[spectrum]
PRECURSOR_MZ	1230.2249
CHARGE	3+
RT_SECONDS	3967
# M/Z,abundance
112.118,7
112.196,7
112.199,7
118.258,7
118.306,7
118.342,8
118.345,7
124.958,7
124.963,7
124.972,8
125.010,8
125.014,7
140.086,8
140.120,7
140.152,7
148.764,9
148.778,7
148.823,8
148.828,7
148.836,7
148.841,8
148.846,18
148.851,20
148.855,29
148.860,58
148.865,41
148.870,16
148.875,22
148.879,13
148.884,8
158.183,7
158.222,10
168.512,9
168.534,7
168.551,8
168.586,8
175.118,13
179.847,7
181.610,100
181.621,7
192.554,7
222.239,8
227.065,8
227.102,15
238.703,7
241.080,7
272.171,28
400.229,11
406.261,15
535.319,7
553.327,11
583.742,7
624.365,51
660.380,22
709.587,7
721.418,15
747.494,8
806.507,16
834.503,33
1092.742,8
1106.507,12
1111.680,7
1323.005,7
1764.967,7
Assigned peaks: 175.118 is y1+; 272.171 is y2+; 400.229 is y3+; 406.261 is b1+; 535.319 is b2-H2O+; 553.327 is b2+; 624.365 is b3+; 660.380 is y5+; 721.418 is b4+; 806.507 is a5+; 834.503 is b5+; 1106.507 is y9+
Call: [TMTpro]-TFAPLPEFEQEEDDGEVTEDSDEDFIQPR, 90%
Elemental formula: C154[13C]7H235N35[15N]2O62
Intensity explained: 27%
Cleavages seen: 10 of 28
From protein: E3 ubiquitin-protein ligase TRIM33 (TRIM33, Q9UPN9)
Position in protein: 1085-1113

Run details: The biological material was derived from Homo sapiens. The sample: material: Merkel cell carcinoma cells. Proteins were proteolysed with trypsin. The peptide ions were fragmented by HCD; the mass spectrometer was Orbitrap Eclipse.